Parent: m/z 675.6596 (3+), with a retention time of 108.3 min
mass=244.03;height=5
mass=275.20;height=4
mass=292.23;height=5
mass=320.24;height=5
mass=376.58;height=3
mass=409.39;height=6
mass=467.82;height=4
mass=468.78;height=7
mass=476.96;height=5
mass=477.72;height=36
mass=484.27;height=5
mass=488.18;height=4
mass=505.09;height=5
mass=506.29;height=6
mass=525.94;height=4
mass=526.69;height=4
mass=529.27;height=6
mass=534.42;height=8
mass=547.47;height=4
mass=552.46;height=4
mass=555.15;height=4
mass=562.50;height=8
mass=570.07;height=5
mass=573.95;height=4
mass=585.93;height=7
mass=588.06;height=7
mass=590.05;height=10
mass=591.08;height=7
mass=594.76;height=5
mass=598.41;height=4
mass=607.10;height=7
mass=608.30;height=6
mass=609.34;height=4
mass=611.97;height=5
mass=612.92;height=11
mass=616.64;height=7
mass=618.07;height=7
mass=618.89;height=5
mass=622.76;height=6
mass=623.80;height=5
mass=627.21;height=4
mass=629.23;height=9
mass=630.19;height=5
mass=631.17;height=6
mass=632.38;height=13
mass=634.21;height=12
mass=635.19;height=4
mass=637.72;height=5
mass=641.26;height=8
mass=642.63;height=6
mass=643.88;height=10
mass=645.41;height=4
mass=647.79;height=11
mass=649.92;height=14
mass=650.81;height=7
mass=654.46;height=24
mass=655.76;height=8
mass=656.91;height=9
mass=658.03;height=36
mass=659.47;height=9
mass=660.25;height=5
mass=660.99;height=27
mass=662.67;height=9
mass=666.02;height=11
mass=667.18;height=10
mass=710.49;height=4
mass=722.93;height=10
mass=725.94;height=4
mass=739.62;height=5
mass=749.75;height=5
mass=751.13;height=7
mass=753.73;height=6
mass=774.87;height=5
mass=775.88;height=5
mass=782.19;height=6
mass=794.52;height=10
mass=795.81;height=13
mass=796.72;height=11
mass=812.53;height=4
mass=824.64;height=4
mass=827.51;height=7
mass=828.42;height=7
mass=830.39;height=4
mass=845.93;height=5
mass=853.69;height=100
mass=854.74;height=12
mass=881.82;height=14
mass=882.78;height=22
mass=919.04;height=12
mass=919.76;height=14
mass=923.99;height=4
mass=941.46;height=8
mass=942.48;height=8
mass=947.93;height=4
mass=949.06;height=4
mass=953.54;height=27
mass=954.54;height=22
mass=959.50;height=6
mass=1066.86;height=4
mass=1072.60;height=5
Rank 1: [Carbamidomethyl]-MMDFETFLPMLQHISK
Posterior probability: 20%
Other contenders: M[Carbamidomethyl]MDFETFLPMLQHISK (10%)
Same sequence; the site is what is uncertain.
Measured neutral mass: 2023.957 Da
Matched peaks for the first candidate: 484.27: y4; 953.54: y8; 477.72: y8^2; 658.03: y11^2; 795.81: y13^2; 853.69: y14^2; 919.04: y15^2; 320.24: b2; 959.50: b7; 941.46: b7-H2O

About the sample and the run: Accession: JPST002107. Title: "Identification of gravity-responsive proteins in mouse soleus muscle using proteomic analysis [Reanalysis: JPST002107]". Species of origin: Mus musculus. Recorded for this sample: strain: C57BL/6J; material: soleus muscle; treatment: hypergravity. Proteolytic enzyme: trypsin. Instrument of acquisition: LTQ Orbitrap Elite. Fragment tolerance: 0.5 m/z.